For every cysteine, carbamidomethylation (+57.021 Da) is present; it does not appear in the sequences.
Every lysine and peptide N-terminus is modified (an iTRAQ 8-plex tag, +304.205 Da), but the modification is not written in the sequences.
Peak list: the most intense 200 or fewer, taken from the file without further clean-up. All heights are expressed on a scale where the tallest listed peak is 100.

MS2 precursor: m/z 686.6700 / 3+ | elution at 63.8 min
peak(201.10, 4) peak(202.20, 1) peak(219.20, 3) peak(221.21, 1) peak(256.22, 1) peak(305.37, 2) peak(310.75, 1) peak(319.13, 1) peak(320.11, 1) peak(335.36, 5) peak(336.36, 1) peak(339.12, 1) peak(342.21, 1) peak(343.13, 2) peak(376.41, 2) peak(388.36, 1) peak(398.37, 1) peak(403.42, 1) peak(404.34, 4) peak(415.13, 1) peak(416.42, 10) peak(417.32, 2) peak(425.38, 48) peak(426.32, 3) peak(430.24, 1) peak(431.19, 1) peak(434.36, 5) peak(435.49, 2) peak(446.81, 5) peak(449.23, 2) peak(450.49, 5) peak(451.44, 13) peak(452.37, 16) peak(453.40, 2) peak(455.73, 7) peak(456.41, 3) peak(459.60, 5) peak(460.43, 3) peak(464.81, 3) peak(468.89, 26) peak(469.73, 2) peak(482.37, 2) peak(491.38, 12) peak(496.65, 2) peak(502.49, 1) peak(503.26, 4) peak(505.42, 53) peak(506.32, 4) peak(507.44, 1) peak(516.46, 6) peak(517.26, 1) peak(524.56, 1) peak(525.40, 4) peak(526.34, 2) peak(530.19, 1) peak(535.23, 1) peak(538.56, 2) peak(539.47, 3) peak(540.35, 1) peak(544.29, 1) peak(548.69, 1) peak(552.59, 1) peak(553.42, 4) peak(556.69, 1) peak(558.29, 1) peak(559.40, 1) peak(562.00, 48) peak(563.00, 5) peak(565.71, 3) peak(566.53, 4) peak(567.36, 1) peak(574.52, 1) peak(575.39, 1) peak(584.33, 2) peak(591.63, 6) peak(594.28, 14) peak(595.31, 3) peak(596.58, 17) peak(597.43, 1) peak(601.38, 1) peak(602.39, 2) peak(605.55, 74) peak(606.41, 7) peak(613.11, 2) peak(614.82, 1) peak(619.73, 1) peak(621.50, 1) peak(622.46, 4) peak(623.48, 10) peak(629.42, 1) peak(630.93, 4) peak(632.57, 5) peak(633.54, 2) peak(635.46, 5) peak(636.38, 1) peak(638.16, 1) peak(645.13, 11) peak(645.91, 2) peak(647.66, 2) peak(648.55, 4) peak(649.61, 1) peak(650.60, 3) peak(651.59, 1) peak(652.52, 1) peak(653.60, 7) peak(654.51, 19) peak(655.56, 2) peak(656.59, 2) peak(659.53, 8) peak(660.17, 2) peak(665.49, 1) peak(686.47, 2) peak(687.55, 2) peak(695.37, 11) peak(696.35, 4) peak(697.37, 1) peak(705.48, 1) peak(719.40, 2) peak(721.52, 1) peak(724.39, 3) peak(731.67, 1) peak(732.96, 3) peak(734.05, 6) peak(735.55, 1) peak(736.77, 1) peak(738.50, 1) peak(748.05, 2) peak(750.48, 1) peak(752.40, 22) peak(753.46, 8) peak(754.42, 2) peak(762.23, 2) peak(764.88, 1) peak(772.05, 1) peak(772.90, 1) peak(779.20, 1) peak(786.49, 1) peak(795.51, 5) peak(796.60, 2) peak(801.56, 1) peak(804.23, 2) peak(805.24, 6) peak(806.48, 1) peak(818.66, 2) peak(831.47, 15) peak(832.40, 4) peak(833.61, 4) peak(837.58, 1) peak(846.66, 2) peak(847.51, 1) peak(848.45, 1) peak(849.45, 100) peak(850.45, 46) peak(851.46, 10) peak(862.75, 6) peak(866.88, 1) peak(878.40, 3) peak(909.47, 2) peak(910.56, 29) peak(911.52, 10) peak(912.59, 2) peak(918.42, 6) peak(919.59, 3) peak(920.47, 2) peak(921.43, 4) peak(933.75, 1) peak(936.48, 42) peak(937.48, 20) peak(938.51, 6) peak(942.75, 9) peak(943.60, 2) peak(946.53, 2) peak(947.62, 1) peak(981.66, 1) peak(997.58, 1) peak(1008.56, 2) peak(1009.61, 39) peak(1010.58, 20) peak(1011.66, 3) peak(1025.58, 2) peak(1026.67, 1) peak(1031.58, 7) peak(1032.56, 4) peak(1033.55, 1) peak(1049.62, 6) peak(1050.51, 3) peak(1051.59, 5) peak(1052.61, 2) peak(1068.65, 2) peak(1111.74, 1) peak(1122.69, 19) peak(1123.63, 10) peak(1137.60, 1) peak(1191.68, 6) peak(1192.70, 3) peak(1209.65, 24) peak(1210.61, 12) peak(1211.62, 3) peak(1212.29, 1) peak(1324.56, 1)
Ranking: {"M[+15.9949]TIEDVLSPGTCVCR": "high"}
Modifications: oxidation on M1
Formula: C77[13C]7H144N23[15N]O29S3
Theoretical neutral mass: 2056.9898 Da
Cleavages seen: 13 of 14
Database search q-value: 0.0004
Measured neutral mass: 2056.988 Da
Peak assignments:
335.36  y2
434.36  y3
594.28  y4
695.37  y5
752.40  y6
849.45  y7
425.38  y7++
936.48  y8
468.89  y8++
1049.62  y9
632.57  y11++
452.37  b1
553.42  b2
795.51  b4
910.56  b5
1009.61  b6
505.42  b6++
1122.69  b7
562.00  b7++
1209.65  b8
605.55  b8++
732.96  b11++
942.75  b14++
831.47  y7-H2O
1031.58  y9-H2O
623.48  y11-H2O++
1191.68  b8-H2O
596.58  b8-H2O++
645.13  b9-H2O++
416.42  y7-H2O++ or y3-H2O
435.49  y3 isotope
453.40  b1 isotope
595.31  y4 isotope
696.35  y5 isotope
796.60  b4 isotope
850.45  y7 isotope
911.52  b5 isotope
937.48  y8 isotope
1010.58  b6 isotope
1050.51  y9 isotope
1123.63  b7 isotope
1192.70  b8-H2O isotope
1210.61  b8 isotope

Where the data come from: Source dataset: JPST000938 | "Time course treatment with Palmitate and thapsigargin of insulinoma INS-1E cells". Sample species: Rattus rattus. Recorded for this sample: material: INS-1E insulinoma cells; strain: INS-1E. Digested with trypsin. The instrument in this experiment was LTQ Orbitrap Velos; ions were fragmented by CID. Expect fragment mass errors of up to 0.5 m/z.